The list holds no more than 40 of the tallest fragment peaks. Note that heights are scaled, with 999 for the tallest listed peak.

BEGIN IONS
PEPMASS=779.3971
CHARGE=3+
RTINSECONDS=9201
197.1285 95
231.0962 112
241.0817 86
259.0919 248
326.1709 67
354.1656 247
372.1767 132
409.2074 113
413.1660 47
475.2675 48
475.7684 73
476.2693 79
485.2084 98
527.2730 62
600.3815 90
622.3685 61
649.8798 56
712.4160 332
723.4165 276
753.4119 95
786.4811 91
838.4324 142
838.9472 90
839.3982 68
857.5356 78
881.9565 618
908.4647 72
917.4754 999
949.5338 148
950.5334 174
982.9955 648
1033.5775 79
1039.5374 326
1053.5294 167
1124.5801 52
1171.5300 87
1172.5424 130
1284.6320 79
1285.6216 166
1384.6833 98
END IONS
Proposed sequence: EQ(deam)LMASDDFGRDLASVQALLR 0.99
Modified residues: deamidation on Q2
Molecular formula: C99H162N28O35S
Mass error: +9.3 ppm
Intensity explained: 61%
Bond coverage: 8 of 20
Taxon: Homo sapiens
Neutral mass: 2335.169 Da
Explained peaks:
231.0962 → a2
241.0817 → b2-H2O
259.0919 → b2
354.1656 → b3-H2O
372.1767 → b3
485.2084 → b4-H2O
600.3815 → y5
649.8798 → y12^2+
723.4165 → y13^2+
786.4811 → y7
881.9565 → y16^2+
908.4647 → y17-H2O^2+
917.4754 → y17^2+
982.9955 → y18^2+
1039.5374 → y19^2+

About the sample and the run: The origin of the sample is Homo sapiens. Recorded for this sample: run type: fraction series; material: cell lysate tryptic digest; method: 2D SCX-RP UHPLC-MS/MS, long gradients; fraction: SCX 50 mM salt step. Proteolysis was carried out with trypsin. Precursors were fragmented using HCD.